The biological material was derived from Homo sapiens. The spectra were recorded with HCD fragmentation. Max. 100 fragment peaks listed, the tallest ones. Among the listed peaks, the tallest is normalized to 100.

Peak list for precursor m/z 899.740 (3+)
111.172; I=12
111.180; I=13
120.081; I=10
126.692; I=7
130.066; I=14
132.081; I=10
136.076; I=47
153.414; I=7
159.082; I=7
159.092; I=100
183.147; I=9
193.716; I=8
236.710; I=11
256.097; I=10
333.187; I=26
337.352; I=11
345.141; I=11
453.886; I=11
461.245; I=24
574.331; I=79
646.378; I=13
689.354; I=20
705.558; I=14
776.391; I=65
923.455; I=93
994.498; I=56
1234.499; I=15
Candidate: ATGDYLLSSSDDQYWAFSDIQTGR selected as M+1
Estimated probability: 90%
Other candidates: n/a
Modified residues: none; Calculated mass: 2695.2038 Da; Intensity explained: 76%; Backbone bonds with an ion: 8 of 23; Source protein: Pre-mRNA-processing factor 19 (PRPF19, Q9UMS4); Position in protein: 316-339; Observed mass: 2696.198 Da (M+1 peak); Order taken from the database: A1-D4, Y5-W15, T22-R24
Matched peaks:
* 333.187 = y3
* 461.245 = y4
* 574.331 = y5
* 689.354 = y6
* 776.391 = y7
* 923.455 = y8
* 994.498 = y9
* 345.141 = b4
* 120.081 = F immonium
* 136.076 = Y immonium
* 159.092 = W immonium